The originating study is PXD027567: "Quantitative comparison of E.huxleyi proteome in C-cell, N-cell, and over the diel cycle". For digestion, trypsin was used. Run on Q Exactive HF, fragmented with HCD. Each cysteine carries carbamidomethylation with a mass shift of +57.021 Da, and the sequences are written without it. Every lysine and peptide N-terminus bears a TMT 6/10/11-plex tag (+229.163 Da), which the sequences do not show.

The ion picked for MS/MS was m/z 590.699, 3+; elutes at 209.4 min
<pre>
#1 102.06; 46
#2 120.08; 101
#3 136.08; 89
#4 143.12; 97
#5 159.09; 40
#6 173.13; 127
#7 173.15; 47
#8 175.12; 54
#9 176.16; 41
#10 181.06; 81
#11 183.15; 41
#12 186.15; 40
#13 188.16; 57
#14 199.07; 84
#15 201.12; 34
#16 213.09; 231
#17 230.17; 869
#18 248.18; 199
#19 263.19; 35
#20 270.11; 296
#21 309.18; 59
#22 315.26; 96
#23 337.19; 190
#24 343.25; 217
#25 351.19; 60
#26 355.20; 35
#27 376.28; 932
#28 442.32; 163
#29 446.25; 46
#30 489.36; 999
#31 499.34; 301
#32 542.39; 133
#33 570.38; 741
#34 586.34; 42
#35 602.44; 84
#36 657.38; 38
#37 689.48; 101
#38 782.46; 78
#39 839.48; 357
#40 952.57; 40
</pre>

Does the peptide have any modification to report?
None.

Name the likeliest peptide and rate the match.
LVGAPDGLESILK (99%)

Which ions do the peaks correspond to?
102.06 = Imm-E; 173.13 = SI-CO internal; 201.12 = SI internal; 213.09 = PD internal; 230.17 = cleaved tag; 270.11 = PDG internal; 315.26 = a1; 343.25 = b1; 376.28 = y1; 442.32 = b2; 489.36 = y2; 499.34 = b3; 542.39 = a4; 570.38 = b4; 602.44 = y3; 689.48 = y4; 782.46 = b6; 839.48 = b7; 952.57 = b8

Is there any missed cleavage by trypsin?
No site was missed.

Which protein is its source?
Uncharacterized protein (EMIHUDRAFT_432871, R1BI89), residues 118 to 130.

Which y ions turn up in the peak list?
y1, y2, y3 and y4.

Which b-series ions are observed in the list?
b1, b2, b3, b4, b6, b7 and b8.